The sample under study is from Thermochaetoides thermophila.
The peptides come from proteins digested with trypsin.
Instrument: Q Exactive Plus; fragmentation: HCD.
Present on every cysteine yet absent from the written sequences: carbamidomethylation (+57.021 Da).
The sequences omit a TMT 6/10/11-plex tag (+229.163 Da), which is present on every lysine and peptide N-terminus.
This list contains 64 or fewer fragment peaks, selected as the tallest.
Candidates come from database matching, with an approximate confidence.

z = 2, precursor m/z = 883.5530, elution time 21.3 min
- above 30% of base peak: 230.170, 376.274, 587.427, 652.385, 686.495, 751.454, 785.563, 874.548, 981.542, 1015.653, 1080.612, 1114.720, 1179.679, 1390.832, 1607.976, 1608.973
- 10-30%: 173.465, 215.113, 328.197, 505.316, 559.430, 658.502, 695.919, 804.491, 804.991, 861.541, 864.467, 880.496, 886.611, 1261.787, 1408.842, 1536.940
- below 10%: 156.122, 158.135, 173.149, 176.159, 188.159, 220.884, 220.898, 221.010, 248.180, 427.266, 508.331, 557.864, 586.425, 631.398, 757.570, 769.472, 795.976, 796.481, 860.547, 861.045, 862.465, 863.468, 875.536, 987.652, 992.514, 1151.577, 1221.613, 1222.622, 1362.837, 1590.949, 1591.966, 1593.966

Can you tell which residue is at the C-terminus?
Lysine, K.

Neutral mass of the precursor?
The m/z less the proton mass (1.00728), all multiplied by 2, is 1765.091 Da.

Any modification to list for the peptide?
No, none.

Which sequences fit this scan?
KVVTEVFEK
Chance of being right: 99%
Not ruled out: none in contention

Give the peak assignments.
tag ion = 230.170, b1 = 587.427, y1 = 376.274, y8 = 1179.679, b5 = 1015.653, b6 = 1114.720, y6 = 981.542, b8 = 1390.832, y7 = 1080.612, b2 = 686.495, y3 = 652.385, b3 = 785.563, precursor-18^2 = 874.548, y4 = 751.454, y2 = 505.316, b7 = 1261.787, b4 = 886.611, y5 = 880.496, a1 = 559.430, b8^2 = 695.919, a2 = 658.502, y5-17 isotope = 864.467, y5-17 = 863.468, a5 = 987.652, a3 = 757.570, b5^2 = 508.331, b6^2 = 557.864, b7^2 = 631.398, a8 = 1362.837

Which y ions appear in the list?
y1, y2, y3, y4, y5, y6, y7 and y8.

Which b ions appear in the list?
b1, b2, b3, b4, b5, b6, b7 and b8.

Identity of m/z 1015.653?
At m/z 1015.653 the ion is b5, which denotes the first 5 residues (KVVTE), charge 1+.